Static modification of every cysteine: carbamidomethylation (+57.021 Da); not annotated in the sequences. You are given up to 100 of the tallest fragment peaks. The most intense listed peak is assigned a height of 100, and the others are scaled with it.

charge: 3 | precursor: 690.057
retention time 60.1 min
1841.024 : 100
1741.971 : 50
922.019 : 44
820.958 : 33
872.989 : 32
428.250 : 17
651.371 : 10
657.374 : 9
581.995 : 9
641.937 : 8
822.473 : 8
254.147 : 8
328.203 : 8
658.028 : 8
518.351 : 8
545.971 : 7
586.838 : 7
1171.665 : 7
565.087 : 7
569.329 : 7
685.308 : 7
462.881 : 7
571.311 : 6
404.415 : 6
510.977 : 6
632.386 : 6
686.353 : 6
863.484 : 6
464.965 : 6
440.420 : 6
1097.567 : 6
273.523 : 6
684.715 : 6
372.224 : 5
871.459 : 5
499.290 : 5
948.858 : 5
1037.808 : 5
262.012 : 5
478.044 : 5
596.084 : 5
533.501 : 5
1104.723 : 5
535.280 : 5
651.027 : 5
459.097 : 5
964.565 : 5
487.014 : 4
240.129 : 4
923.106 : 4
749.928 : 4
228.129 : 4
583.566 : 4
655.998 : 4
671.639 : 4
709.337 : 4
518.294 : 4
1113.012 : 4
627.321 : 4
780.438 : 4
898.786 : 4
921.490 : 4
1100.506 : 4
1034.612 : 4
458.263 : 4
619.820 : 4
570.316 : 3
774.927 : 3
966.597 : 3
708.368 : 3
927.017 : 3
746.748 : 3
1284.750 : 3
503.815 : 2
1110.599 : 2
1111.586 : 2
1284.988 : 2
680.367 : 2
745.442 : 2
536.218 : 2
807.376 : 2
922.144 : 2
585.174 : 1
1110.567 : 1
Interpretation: VQVTAADVIHAFALPAFGLK (0.90)
Modifications: none
Measured neutral mass: 2067.149 Da
Assignments: b(4) = 428.250; b(5) = 499.290; y(5)-NH3 = 518.294; b(6) = 570.316; y(6) = 632.386; y(14)(2+) = 749.928; y(16)(2+) = 820.958; y(10) = 1034.612; y(11) = 1171.665; y(12) = 1284.750; y(17) = 1741.971; y(18) = 1841.024

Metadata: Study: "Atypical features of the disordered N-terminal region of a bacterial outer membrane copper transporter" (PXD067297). The sample is from Caulobacter vibrioides NA1000. Sample details: strain: NA1000; medium: PYE. Protein digestion was performed with trypsin. Instrument of acquisition: timsTOF Pro.